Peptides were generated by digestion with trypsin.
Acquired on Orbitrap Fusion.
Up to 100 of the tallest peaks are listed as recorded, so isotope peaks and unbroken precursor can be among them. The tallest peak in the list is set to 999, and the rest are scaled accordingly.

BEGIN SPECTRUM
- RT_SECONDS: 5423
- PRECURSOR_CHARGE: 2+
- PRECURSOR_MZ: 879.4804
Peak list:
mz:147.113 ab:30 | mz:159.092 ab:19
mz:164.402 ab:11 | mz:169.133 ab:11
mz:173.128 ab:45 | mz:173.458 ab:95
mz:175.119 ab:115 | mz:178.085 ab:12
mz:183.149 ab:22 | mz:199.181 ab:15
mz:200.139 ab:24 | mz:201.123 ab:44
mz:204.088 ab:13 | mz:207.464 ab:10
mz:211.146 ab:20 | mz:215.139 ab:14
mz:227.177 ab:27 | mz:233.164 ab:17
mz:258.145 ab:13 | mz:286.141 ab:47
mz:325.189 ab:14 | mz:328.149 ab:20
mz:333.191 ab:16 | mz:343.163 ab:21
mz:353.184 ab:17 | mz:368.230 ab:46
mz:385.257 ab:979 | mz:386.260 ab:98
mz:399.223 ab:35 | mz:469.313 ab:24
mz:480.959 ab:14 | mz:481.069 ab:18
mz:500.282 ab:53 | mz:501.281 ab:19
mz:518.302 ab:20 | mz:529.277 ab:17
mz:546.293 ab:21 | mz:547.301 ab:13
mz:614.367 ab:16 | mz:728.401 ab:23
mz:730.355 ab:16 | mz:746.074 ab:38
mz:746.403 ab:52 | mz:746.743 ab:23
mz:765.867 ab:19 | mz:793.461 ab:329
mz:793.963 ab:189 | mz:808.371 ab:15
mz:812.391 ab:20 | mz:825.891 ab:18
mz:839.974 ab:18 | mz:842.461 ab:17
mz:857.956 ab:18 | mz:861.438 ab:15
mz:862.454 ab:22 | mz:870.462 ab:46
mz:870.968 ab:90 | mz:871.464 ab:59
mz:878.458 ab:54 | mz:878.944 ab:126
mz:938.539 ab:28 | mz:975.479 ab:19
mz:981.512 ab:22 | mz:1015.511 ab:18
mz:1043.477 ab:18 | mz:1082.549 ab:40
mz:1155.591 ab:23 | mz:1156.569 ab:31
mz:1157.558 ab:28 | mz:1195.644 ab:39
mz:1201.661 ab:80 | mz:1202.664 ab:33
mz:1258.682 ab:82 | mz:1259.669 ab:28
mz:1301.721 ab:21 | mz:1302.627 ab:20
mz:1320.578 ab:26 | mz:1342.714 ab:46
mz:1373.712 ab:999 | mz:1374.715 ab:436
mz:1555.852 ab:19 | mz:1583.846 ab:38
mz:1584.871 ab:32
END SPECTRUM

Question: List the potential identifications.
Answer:
- GDLLFLTNRVEDPIR (near certain)

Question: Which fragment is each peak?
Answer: 1373.712 (b12); 385.257 (y3); 1374.715 (b12 isotope); 793.461 (y13++); 793.963 (y13++ isotope); 175.119 (y1); 386.260 (y3 isotope); 870.968 (precursor-NH3++); 1258.682 (b11); 871.464 (precursor-NH3++ isotope); 500.282 (y4); 286.141 (b3); 1342.714 (y11-NH3); 368.230 (y3-NH3); 1082.549 (y9-NH3); 1195.644 (y10-NH3); 1583.846 (b14); 399.223 (b4); 1584.871 (b14 isotope); 1259.669 (b11 isotope); 227.177 (internal-LL); 728.401 (y6); 981.512 (y8-NH3); 183.149 (internal-PI-CO); 546.293 (b5); 211.146 (internal-PI); 518.302 (a5); 1555.852 (a14); 501.281 (y4 isotope); 842.461 (y14-NH3++); 199.181 (internal-LL-CO); 215.139 (internal-LT); 258.145 (a3); 547.301 (b5 isotope)